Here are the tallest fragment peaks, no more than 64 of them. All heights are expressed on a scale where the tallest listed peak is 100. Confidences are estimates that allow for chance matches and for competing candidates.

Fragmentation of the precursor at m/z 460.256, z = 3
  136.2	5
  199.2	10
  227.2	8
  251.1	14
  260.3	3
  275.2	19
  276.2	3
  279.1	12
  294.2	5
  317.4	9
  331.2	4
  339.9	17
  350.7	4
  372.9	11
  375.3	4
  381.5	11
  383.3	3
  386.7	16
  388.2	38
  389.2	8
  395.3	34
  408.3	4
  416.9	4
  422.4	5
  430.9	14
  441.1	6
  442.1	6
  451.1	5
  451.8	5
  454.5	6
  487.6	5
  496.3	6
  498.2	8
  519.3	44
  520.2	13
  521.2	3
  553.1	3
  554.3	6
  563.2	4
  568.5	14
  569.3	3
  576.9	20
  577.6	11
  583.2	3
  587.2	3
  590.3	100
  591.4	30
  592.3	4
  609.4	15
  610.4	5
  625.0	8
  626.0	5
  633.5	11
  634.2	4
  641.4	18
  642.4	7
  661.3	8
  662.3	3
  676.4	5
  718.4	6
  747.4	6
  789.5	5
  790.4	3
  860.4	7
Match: LLRDYQAMLGAK
How sure: 99%
Other possibilities: none found
Molecular formula: C61H103N17O17S
Protein's organism: Mus musculus
Neutral mass: 1377.746 Da
Order not fixed by the main ion series: G10-K12
Peak assignments:
  136.2	5 "imm(Y)"
  199.2	10 "a2+"
  227.2	8 "b2+"
  251.1	14 "n/a"
  260.3	3 "n/a"
  275.2	19 "y3+"
  276.2	3 "n/a"
  279.1	12 "n/a"
  294.2	5 "n/a"
  317.4	9 "n/a"
  331.2	4 "n/a"
  339.9	17 "n/a"
  350.7	4 "n/a"
  372.9	11 "n/a"
  375.3	4 "n/a"
  381.5	11 "n/a"
  383.3	3 "b3+"
  386.7	16 "b6-NH3++ or b6-H2O++"
  388.2	38 "y4+"
  389.2	8 "y4+ isotope"
  395.3	34 "b6++"
  408.3	4 "n/a"
  416.9	4 "n/a"
  422.4	5 "n/a"
  430.9	14 "b7++"
  441.1	6 "n/a"
  442.1	6 "n/a"
  451.1	5 "n/a"
  451.8	5 "n/a"
  454.5	6 "n/a"
  487.6	5 "n/a"
  496.3	6 "b8++"
  498.2	8 "b4+"
  519.3	44 "y5+"
  520.2	13 "y5+ isotope"
  521.2	3 "n/a"
  553.1	3 "n/a"
  554.3	6 "n/a"
  563.2	4 "n/a"
  568.5	14 "n/a"
  569.3	3 "n/a"
  576.9	20 "y10++"
  577.6	11 "n/a"
  583.2	3 "n/a"
  587.2	3 "n/a"
  590.3	100 "y6+"
  591.4	30 "y6+ isotope"
  592.3	4 "n/a"
  609.4	15 "n/a"
  610.4	5 "n/a"
  625.0	8 "n/a"
  626.0	5 "n/a"
  633.5	11 "y11++"
  634.2	4 "n/a"
  641.4	18 "n/a"
  642.4	7 "n/a"
  661.3	8 "b5+"
  662.3	3 "b5+ isotope"
  676.4	5 "n/a"
  718.4	6 "y7+"
  747.4	6 "n/a"
  789.5	5 "b6+"
  790.4	3 "b6+ isotope"
  860.4	7 "b7+"

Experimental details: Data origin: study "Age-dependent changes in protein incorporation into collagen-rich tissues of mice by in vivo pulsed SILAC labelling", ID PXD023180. The sample was taken from Mus musculus. Sample details: treatment: pulsed SILAC heavy lysine diet. Proteins were subjected to digestion with trypsin. Fragmentation = CID. Fragment tolerance: 0.5 m/z.